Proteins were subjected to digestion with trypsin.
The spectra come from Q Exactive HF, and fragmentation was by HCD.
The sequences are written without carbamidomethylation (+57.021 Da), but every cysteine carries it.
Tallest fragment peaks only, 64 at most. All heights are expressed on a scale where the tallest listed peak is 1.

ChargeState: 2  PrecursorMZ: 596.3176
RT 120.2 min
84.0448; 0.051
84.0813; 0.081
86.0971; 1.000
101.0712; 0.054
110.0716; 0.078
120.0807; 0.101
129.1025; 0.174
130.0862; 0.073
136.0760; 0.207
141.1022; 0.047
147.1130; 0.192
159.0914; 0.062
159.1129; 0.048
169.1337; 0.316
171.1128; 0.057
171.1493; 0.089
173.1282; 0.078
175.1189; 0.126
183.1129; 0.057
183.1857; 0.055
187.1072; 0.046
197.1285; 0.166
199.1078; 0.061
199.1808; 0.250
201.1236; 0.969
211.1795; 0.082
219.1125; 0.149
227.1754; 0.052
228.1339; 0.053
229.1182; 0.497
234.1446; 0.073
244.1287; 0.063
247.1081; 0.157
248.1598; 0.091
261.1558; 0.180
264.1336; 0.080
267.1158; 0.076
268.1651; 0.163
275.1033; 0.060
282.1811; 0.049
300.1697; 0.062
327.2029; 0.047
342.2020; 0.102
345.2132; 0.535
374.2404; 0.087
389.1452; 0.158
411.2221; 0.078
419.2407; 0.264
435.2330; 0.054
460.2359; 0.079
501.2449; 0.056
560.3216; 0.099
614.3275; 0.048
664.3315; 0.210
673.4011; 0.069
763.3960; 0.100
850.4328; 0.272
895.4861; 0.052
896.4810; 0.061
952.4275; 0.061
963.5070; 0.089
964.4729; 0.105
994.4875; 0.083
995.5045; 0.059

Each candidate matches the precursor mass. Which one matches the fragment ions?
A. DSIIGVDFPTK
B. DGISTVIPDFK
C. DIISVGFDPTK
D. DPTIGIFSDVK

The answer is C, DIISVGFDPTK.

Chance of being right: 99%
Fragment annotation: y1 +K (147.1130), y2 +T (248.1598), y3 +P (345.2132), y4 +D (460.2359), y6 +GF (664.3315), y7 +V (763.3960), y8 +S (850.4328), y9 +I (963.5070), b2 +DI (229.1182), b3 +I (342.2020), y1-H2O (129.1025), y1-NH3 (130.0862), y3-H2O (327.2029), b4-H2O (411.2221), a2 (201.1236), internal SV-CO (159.1129), internal PT-CO (171.1128), internal SV (187.1072), internal PT (199.1078), internal II-CO (199.1808), internal II (227.1754), internal SVG (244.1287), K-NH3 immonium (84.0813), L/I immonium (86.0971), F immonium (120.0807)